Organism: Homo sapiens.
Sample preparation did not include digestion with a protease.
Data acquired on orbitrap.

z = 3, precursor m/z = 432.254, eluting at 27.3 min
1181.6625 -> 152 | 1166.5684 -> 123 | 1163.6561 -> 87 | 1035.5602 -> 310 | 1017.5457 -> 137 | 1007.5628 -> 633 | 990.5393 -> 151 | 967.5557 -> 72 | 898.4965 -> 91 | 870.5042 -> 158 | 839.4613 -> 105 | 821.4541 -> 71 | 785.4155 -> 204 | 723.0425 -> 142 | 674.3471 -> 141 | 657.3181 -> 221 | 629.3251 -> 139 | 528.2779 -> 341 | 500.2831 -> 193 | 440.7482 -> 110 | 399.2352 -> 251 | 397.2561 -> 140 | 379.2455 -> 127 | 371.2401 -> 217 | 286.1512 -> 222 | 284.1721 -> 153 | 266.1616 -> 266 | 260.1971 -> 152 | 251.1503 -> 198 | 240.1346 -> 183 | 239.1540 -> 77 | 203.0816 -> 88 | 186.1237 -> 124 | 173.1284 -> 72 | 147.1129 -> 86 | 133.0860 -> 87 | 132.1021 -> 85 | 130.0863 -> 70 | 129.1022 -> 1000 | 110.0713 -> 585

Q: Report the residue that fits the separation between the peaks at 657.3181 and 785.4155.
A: The distance between the peaks is 128.0974, which fits the residue mass of lysine (K), 128.0950.

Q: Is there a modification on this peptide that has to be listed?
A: No modification to report.

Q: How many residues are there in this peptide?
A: 10 amino acid residues.

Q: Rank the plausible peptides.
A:
1. REIEEKLHKL (confidence 99%)

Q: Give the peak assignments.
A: 110.07 = imm. H, 132.10 = y1+, 251.15 = LH internal, 260.20 = y2+, 266.16 = HK internal, 286.15 = b2+, 371.24 = a3+, 379.25 = y3-H2O+, 397.26 = y3+, 399.24 = b3+, 440.75 = b7-H2O++, 500.28 = a4+, 528.28 = b4+, 629.33 = a5+, 657.32 = b5+, 785.42 = b6+, 870.50 = a7+, 898.50 = b7+, 1007.56 = a8+, 1017.55 = b8-H2O+, 1035.56 = b8+, 1163.66 = b9+

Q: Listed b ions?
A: b2, b3, b4, b5, b6, b7, b8 and b9.